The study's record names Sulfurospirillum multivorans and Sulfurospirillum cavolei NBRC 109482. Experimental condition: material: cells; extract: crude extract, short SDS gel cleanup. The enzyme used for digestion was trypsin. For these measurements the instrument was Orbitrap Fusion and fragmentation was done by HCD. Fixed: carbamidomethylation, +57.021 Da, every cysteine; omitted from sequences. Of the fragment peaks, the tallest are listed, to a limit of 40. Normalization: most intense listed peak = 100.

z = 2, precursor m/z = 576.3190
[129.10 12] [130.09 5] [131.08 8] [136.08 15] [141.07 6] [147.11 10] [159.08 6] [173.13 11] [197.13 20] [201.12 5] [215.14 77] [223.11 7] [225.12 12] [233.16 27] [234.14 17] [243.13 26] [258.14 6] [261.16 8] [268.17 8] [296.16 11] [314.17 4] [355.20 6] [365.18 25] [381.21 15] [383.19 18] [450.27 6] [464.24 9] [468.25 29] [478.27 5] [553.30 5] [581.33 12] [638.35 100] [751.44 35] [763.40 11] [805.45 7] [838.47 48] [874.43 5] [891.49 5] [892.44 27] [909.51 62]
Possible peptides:
1) ELASLGLSFSK (prob. 99%)
PTMs: none
Calculated monoisotopic mass: 1150.6234 Da
Precursor mass error: +0.1 ppm
Explained intensity: 75%
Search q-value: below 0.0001
Precursor neutral mass: 1150.623 Da
Stretches of unproven order: E1-L2
Fragment assignments: [(129.10, "y1-H2O"), (130.09, "y1-NH3"), (131.08, "AS-CO internal"), (141.07, "AS-H2O internal"), (147.11, "y1"), (159.08, "AS internal"), (173.13, "SL-CO internal"), (201.12, "SL internal"), (215.14, "a2"), (225.12, "b2-H2O"), (234.14, "y2"), (243.13, "b2"), (258.14, "SLG internal"), (296.16, "b3-H2O"), (314.17, "b3"), (381.21, "y3"), (383.19, "b4-H2O"), (468.25, "y4"), (553.30, "b6-H2O"), (581.33, "y5"), (638.35, "y6"), (751.44, "y7"), (838.47, "y8"), (891.49, "y9-H2O"), (909.51, "y9")]